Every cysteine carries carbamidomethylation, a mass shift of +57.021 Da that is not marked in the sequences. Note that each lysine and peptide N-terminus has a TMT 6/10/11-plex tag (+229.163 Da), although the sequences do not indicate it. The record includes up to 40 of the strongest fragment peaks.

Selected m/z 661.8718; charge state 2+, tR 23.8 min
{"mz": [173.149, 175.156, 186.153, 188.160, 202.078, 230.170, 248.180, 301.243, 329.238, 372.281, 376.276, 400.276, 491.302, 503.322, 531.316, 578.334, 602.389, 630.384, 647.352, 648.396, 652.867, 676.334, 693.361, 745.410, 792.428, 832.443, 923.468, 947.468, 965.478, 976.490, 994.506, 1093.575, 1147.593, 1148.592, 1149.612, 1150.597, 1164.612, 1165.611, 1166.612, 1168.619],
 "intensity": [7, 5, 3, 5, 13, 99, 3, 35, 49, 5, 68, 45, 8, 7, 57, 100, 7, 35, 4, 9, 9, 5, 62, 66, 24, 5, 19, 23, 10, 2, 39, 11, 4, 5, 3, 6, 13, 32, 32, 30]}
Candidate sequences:
1) VAMVN[Deamidated]SDK, 99%
PTMs: deamidation on N5
Formula: C51[13C]8H101N11[15N]2O18S
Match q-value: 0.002
Neutral mass: 1321.729 Da
Order taken from the database: none
Peak identities: 230.170 = tag ion, 301.243 = a1, 329.238 = b1, 372.281 = a2, 376.276 = y1, 400.276 = b2, 491.302 = y2, 503.322 = a3, 531.316 = b3, 578.334 = y3, 602.389 = a4, 630.384 = b4, 652.867 = prec-H2O++, 676.334 = y4-NH3, 693.361 = y4, 745.410 = b5, 792.428 = y5, 832.443 = b6, 923.468 = y6, 947.468 = b7, 976.490 = y7-H2O, 994.506 = y7

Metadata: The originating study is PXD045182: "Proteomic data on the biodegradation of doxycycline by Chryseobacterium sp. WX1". Organism(s): Chryseobacterium sp. P567. Experimental condition: strain: WX1; material: cells; time: 24 h; medium: doxycycline degradation medium. The protease used was trypsin. Acquired on Orbitrap Exploris 480 with HCD.